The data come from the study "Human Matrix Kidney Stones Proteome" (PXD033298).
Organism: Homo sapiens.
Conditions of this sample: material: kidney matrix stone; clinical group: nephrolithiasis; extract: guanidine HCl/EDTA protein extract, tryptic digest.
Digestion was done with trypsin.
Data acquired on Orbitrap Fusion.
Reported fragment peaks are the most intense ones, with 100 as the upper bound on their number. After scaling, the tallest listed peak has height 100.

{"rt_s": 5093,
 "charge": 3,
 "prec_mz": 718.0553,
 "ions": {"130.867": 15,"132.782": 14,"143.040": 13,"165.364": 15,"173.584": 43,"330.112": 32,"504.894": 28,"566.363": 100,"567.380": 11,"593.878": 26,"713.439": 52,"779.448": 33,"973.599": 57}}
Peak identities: 566.363 y5 | 713.439 y6 | 973.599 y8 | 330.112 b3
Putative IDs:
* C[+58.0055]PAPELLGGPSVFLFPPKPK - 60%